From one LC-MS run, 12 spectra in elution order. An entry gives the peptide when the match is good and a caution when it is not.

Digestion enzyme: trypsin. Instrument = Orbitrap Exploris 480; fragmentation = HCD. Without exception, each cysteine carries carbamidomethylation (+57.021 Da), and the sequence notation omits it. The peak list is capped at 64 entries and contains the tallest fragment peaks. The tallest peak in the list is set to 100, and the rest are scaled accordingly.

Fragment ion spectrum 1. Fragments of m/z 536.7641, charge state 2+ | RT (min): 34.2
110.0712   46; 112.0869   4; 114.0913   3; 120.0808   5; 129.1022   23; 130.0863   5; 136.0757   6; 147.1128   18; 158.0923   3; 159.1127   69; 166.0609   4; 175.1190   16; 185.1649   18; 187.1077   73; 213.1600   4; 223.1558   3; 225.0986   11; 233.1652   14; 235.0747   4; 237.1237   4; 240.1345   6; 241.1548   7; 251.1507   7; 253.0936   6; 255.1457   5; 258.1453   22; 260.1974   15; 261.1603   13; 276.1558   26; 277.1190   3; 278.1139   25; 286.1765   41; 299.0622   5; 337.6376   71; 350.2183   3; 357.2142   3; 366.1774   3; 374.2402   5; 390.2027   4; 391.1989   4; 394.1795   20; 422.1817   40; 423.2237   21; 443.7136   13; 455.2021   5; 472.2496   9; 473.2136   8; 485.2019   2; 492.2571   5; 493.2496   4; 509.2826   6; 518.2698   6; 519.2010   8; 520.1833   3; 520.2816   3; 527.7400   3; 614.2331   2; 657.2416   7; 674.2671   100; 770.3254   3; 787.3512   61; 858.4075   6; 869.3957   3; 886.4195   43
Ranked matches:
* SVVIHDSCR (confidence 0.99)
Neutral mass: 1071.514 Da
Matched peaks:
m/z 110.0712: immonium H
m/z 112.0869: immonium R-17
m/z 158.0923: y1-17
m/z 159.1127: a2
m/z 175.1190: y1
m/z 185.1649: int VI-28
m/z 187.1077: b2
m/z 213.1600: int VI
m/z 223.1558: int IH-28
m/z 225.0986: int HD-28
m/z 251.1507: int IH
m/z 253.0936: int HD
m/z 286.1765: b3
m/z 337.6376: y5^2+
m/z 350.2183: int VIH
m/z 366.1774: int IHD
m/z 394.1795: y6^2+
m/z 422.1817: y3
m/z 443.7136: y7^2+
m/z 493.2496: y8^2+
m/z 519.2010: y4-18
m/z 520.1833: y4-17
m/z 657.2416: y5-17
m/z 674.2671: y5
m/z 770.3254: y6-17
m/z 787.3512: y6
m/z 869.3957: y7-17
m/z 886.4195: y7

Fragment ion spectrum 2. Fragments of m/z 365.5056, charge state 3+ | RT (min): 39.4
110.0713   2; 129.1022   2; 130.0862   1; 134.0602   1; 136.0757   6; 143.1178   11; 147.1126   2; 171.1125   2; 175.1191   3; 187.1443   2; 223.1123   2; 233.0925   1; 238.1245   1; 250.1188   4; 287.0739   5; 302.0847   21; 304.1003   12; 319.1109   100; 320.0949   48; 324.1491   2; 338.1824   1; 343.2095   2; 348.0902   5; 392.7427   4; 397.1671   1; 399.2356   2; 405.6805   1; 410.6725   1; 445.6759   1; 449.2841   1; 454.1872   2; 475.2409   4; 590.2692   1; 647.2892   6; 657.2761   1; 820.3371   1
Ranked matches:
* GLNYGDHYR (confidence 0.99)
Neutral mass: 1093.495 Da
Matched peaks:
m/z 110.0713: immonium H
m/z 136.0757: immonium Y
m/z 143.1178: a2
m/z 171.1125: b2
m/z 175.1191: y1
m/z 238.1245: y3^2+
m/z 324.1491: y5^2+
m/z 338.1824: y2
m/z 397.1671: y6-17^2+
m/z 405.6805: y6^2+
m/z 454.1872: y7-17^2+
m/z 475.2409: y3
m/z 590.2692: y4
m/z 647.2892: y5

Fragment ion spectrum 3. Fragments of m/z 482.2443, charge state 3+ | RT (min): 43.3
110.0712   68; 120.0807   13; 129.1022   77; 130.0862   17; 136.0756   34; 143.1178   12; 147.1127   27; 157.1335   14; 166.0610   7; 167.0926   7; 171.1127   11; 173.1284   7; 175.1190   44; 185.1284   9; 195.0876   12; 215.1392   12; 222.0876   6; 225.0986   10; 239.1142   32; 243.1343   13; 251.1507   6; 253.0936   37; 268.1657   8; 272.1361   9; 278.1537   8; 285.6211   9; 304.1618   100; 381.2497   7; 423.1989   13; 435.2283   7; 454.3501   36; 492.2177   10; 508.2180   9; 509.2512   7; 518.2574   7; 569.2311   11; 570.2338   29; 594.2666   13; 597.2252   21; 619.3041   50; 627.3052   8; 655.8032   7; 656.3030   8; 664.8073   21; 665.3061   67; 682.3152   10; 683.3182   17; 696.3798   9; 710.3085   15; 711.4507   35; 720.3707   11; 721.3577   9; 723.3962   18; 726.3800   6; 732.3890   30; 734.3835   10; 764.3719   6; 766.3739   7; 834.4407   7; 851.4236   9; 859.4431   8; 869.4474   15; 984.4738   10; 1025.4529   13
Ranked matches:
* IGGTEDHITVDER as its M+3 isotope (confidence 0.90)
Neutral mass: 1443.711 Da (M+3 peak)
Matched peaks:
m/z 110.0712: immonium H
m/z 143.1178: a2
m/z 171.1127: b2
m/z 175.1190: y1
m/z 304.1618: y2
m/z 435.2283: y7^2+
m/z 518.2574: y4
m/z 619.3041: y5
m/z 655.8032: y12-18^2+
m/z 656.3030: y12-18^2+ M+1
m/z 664.8073: y12^2+
m/z 665.3061: y12^2+ M+1
m/z 682.3152: a7
m/z 683.3182: a7 M+1
m/z 710.3085: b7
m/z 732.3890: y6
m/z 869.4474: y7
m/z 984.4738: y8

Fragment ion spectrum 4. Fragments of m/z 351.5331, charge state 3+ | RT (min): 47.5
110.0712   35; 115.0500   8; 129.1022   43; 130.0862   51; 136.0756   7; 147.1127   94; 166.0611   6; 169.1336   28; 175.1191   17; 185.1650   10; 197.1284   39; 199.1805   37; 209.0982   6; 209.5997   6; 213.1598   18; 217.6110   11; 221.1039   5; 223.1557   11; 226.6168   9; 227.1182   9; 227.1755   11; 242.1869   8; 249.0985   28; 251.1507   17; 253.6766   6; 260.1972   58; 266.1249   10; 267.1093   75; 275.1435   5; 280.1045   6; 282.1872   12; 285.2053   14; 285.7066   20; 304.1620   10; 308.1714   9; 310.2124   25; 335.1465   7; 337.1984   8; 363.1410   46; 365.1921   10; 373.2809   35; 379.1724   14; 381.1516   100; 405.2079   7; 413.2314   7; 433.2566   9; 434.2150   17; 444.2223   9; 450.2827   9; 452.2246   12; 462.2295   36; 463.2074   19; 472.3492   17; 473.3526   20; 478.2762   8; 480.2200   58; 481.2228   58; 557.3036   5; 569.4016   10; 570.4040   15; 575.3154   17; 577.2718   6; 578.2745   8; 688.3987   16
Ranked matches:
* GGLHIIGTER (confidence 0.90)
Neutral mass: 1051.577 Da
Matched peaks:
m/z 110.0712: immonium H
m/z 115.0500: b2
m/z 175.1191: y1
m/z 304.1620: y2
m/z 337.1984: a4
m/z 365.1921: b4
m/z 405.2079: y3
m/z 413.2314: y7^2+
m/z 444.2223: y4-18
m/z 450.2827: a5
m/z 462.2295: y4
m/z 478.2762: b5
m/z 557.3036: y5-18
m/z 575.3154: y5
m/z 688.3987: y6

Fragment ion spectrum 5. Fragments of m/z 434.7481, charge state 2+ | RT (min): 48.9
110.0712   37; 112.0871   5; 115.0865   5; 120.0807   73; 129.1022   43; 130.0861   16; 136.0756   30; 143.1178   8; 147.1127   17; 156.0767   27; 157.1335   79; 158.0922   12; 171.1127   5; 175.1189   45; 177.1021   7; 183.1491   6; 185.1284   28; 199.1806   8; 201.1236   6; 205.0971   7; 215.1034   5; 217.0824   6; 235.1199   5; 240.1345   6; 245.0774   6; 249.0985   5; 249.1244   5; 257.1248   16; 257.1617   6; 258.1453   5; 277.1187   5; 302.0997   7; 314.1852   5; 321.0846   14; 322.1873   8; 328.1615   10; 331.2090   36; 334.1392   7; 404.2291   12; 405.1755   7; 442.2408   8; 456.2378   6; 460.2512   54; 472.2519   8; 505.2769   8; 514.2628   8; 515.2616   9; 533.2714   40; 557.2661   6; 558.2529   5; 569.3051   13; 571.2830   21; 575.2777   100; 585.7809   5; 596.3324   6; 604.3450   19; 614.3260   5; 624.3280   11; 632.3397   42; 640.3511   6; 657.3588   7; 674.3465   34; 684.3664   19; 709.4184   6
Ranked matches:
* AILGSVATH (confidence 0.85)
Neutral mass: 867.482 Da
Matched peaks:
m/z 110.0712: immonium H
m/z 156.0767: y1
m/z 157.1335: a2
m/z 185.1284: b2
m/z 240.1345: int LGS-18
m/z 257.1248: y2
m/z 258.1453: int LGS
m/z 328.1615: y3
m/z 514.2628: y5
m/z 571.2830: y6
m/z 684.3664: y7

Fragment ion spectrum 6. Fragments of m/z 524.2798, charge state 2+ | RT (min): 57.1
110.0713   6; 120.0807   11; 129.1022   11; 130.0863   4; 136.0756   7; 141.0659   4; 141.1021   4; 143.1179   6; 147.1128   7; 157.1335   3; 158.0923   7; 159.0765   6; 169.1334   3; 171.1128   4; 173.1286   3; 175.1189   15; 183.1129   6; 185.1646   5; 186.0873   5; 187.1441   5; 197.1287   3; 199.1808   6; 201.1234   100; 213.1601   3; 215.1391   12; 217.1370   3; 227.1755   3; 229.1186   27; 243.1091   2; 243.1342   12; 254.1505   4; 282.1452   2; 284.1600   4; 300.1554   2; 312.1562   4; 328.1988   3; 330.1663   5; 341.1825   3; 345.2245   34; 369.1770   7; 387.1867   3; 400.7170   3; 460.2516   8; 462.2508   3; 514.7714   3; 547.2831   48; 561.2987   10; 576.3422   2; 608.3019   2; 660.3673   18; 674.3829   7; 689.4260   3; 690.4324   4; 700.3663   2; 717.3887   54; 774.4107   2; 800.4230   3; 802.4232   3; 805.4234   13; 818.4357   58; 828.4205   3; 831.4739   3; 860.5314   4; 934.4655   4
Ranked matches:
* DLTGLSDGLR as its M+1 isotope (confidence 0.99)
Neutral mass: 1046.545 Da (M+1 peak)
Matched peaks:
m/z 141.0659: int TG-18
m/z 143.1179: int GL-28
m/z 158.0923: y1-17
m/z 159.0765: int TG
m/z 171.1128: int GL
m/z 175.1189: y1
m/z 187.1441: int LT-28
m/z 197.1287: int LT-18
m/z 201.1234: a2
m/z 215.1391: int LT
m/z 229.1186: b2
m/z 312.1562: b3-18
m/z 328.1988: y3-17
m/z 330.1663: b3
m/z 345.2245: y3
m/z 369.1770: b4-18
m/z 387.1867: b4
m/z 400.7170: y8-18^2+
m/z 460.2516: y4
m/z 514.7714: p-18^2+
m/z 547.2831: y5
m/z 660.3673: y6
m/z 700.3663: y7-17
m/z 717.3887: y7
m/z 800.4230: y8-18
m/z 818.4357: y8

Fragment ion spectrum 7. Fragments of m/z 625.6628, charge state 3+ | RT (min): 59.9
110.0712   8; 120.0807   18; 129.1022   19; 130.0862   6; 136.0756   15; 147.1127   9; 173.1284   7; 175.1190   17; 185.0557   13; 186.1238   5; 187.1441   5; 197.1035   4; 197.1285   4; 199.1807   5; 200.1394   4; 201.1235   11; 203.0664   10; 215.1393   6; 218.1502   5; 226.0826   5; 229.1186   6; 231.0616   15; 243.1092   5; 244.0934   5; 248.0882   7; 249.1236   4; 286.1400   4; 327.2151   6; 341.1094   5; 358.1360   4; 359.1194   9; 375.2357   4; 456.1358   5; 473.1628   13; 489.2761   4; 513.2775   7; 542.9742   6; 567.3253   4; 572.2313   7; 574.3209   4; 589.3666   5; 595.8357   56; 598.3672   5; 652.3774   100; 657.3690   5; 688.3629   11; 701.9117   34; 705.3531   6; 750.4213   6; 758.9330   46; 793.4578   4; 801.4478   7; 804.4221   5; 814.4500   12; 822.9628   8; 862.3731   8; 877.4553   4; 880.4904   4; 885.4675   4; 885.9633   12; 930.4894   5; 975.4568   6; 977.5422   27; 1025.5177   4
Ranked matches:
* DDQNVLGRPSGFTITVR (confidence 0.99)
Neutral mass: 1873.967 Da
Matched peaks:
m/z 120.0807: immonium F
m/z 173.1284: int TV-28
m/z 175.1190: y1
m/z 187.1441: int TI-28
m/z 197.1285: int TI-18
m/z 201.1235: int TV
m/z 203.0664: a2
m/z 215.1393: int TI
m/z 231.0616: b2
m/z 243.1092: int QN
m/z 244.0934: int DQ
m/z 249.1236: int FT
m/z 327.2151: int LGR
m/z 341.1094: b3-18
m/z 358.1360: int DQN
m/z 359.1194: b3
m/z 375.2357: y3
m/z 456.1358: b4-17
m/z 473.1628: b4
m/z 489.2761: y9^2+
m/z 567.3253: y10^2+
m/z 572.2313: b5
m/z 589.3666: y5
m/z 595.8357: y11^2+
m/z 652.3774: y12^2+
m/z 701.9117: y13^2+
m/z 750.4213: y14-17^2+
m/z 758.9330: y14^2+
m/z 793.4578: y7
m/z 814.4500: y15-17^2+
m/z 822.9628: y15^2+
m/z 880.4904: y8
m/z 977.5422: y9

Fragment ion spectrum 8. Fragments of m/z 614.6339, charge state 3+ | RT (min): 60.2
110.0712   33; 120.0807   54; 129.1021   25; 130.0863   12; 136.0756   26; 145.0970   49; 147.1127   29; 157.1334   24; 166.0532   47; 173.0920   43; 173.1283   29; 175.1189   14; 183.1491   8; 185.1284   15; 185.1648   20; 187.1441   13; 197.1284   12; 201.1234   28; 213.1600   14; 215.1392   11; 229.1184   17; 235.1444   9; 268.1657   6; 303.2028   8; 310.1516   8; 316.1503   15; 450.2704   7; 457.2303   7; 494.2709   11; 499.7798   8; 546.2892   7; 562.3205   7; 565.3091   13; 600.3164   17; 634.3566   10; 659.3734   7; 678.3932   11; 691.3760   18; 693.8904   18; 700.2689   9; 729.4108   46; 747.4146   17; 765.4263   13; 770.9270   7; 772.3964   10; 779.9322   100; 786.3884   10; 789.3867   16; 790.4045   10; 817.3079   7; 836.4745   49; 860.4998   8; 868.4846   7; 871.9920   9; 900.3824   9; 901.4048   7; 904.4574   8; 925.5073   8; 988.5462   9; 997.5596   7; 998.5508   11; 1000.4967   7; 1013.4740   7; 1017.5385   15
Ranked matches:
* ALATHALSIFGDHQDVM[+15.9949] (confidence 0.99)
Neutral mass: 1840.880 Da
Matched peaks:
m/z 110.0712: immonium H
m/z 120.0807: immonium F
m/z 157.1334: a2
m/z 166.0532: y1
m/z 185.1284: b2
m/z 201.1234: y2-64
m/z 310.1516: int ATH
m/z 316.1503: y3-64
m/z 494.2709: b5
m/z 565.3091: b6
m/z 678.3932: b7
m/z 747.4146: b8-18
m/z 765.4263: b8
m/z 789.3867: b15^2+
m/z 817.3079: y7
m/z 860.4998: b9-18
m/z 900.3824: y8-64
m/z 1013.4740: y9-64

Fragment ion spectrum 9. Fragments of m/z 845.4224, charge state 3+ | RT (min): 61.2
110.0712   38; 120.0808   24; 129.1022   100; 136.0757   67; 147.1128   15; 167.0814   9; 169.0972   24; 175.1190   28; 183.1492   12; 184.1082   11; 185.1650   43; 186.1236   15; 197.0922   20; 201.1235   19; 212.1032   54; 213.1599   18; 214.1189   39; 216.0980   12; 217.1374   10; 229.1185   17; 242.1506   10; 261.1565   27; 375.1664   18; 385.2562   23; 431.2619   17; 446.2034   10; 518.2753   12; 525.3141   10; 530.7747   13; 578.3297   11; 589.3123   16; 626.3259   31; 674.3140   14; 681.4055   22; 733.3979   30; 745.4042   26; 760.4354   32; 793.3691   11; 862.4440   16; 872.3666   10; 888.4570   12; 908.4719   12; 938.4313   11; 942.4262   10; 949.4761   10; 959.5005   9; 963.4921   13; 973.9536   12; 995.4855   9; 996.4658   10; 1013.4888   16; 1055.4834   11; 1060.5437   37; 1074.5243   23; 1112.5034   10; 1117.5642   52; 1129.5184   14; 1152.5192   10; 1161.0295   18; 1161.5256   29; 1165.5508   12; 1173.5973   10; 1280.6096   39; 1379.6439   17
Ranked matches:
* Q[+0.9840]VLENTGAQALQYGPTEGYQPLR (confidence 0.60)
* QVLEN[+0.9840]TGAQALQYGPTEGYQPLR (confidence 0.25)
* QVLENTGAQ[+0.9840]ALQYGPTEGYQPLR (confidence 0.05)
Neutral mass: 2533.245 Da
Matched peaks, assuming the first:
m/z 136.0757: immonium Y
m/z 175.1190: y1
m/z 201.1235: a2
m/z 229.1185: b2
m/z 385.2562: y3
m/z 446.2034: int QYGP
m/z 530.7747: y9^2+
m/z 733.3979: y6
m/z 862.4440: y7
m/z 963.4921: y8
m/z 995.4855: b10-18
m/z 996.4658: b10-17
m/z 1013.4888: b10
m/z 1060.5437: y9
m/z 1117.5642: y10

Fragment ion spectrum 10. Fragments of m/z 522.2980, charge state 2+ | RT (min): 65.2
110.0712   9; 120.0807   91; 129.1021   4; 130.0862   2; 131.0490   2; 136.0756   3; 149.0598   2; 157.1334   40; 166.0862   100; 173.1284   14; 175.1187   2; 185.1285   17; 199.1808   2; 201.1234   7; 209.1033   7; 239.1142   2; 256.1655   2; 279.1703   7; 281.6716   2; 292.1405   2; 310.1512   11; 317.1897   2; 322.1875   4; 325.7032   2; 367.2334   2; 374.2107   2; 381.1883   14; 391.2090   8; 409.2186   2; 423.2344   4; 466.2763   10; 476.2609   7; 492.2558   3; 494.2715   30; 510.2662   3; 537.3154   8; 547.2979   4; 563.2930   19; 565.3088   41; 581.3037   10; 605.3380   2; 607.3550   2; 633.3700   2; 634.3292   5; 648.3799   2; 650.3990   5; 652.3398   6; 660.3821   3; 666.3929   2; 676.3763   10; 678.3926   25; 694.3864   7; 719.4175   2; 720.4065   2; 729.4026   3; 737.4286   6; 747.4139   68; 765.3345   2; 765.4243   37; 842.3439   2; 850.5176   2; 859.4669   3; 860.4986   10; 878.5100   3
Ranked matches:
* ALATHALSIF (confidence 0.98)
Neutral mass: 1042.581 Da
Matched peaks:
m/z 110.0712: immonium H
m/z 120.0807: immonium F
m/z 157.1334: a2
m/z 166.0862: y1
m/z 173.1284: int LS-28
m/z 185.1285: b2
m/z 201.1234: int LS
m/z 209.1033: int HA
m/z 239.1142: int TH
m/z 256.1655: b3
m/z 279.1703: y2
m/z 292.1405: int ATH-18
m/z 310.1512: int ATH
m/z 322.1875: int HAL
m/z 374.2107: b8-18^2+
m/z 381.1883: int ATHA
m/z 409.2186: int HALS
m/z 423.2344: int LATH
m/z 466.2763: a5
m/z 476.2609: b5-18
m/z 494.2715: b5
m/z 537.3154: a6
m/z 547.2979: b6-18
m/z 565.3088: b6
m/z 650.3990: a7
m/z 660.3821: b7-18
m/z 678.3926: b7
m/z 737.4286: a8
m/z 747.4139: b8-18
m/z 765.4243: b8
m/z 850.5176: a9
m/z 859.4669: y8
m/z 860.4986: b9-18
m/z 878.5100: b9

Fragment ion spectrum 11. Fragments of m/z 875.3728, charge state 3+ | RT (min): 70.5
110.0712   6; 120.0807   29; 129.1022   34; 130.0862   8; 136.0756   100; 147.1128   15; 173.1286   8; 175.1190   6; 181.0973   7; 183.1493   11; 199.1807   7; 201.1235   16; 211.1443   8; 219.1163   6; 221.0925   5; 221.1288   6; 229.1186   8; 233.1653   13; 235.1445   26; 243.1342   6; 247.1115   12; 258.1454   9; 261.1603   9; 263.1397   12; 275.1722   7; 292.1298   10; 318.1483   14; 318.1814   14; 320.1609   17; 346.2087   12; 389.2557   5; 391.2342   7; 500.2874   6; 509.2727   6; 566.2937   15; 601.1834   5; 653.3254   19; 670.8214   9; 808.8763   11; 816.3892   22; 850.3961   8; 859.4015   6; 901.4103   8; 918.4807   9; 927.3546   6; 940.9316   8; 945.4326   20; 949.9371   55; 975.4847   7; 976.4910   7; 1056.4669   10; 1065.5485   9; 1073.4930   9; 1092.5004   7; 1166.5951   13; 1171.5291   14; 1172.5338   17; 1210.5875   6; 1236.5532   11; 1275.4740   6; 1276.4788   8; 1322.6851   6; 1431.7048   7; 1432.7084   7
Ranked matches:
* VYGVEPLDYDAIYQEYSGYAQK with an iron(III) ion in place of three protons (+52.911 Da) (unlocalised) (confidence 0.90)
Neutral mass: 2623.097 Da
Matched peaks:
m/z 129.1022: y1-18
m/z 130.0862: y1-17
m/z 136.0756: immonium Y
m/z 147.1128: y1
m/z 183.1493: int PL-28
m/z 201.1235: int LD-28
m/z 211.1443: int PL
m/z 221.0925: int YG
m/z 229.1186: int LD
m/z 235.1445: a2
m/z 258.1454: y2-17
m/z 263.1397: b2
m/z 275.1722: y2
m/z 292.1298: int YQ
m/z 320.1609: b3
m/z 346.2087: y3
m/z 509.2727: y4
m/z 566.2937: y5
m/z 601.1834: b5
m/z 653.3254: y6
m/z 816.3892: y7
m/z 945.4326: y8
m/z 1056.4669: y9-17
m/z 1073.4930: y9
m/z 1236.5532: y10
m/z 1275.4740: b11
m/z 1276.4788: b11 M+1

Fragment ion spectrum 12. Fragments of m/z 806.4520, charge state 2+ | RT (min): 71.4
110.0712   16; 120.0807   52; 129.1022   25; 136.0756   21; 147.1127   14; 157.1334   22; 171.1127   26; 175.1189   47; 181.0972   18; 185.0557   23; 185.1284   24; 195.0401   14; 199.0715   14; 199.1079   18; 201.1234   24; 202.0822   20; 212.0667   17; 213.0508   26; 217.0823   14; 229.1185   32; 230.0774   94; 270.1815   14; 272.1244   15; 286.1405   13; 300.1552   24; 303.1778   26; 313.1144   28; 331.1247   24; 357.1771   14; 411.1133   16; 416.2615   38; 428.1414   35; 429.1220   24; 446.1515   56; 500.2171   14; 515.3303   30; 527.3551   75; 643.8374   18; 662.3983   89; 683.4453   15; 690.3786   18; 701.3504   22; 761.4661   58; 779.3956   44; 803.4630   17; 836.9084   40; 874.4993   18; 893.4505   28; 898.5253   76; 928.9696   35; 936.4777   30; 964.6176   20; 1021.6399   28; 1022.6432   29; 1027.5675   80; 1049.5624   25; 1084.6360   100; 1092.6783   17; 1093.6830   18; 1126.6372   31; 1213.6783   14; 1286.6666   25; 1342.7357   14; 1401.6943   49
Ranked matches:
* GLVEEPLALSSVLER (confidence 0.90)
Neutral mass: 1610.889 Da
Matched peaks:
m/z 171.1127: b2
m/z 175.1189: y1
m/z 270.1815: b3
m/z 690.3786: y6
m/z 803.4630: y7
m/z 874.4993: y8
m/z 1084.6360: y10
m/z 1213.6783: y11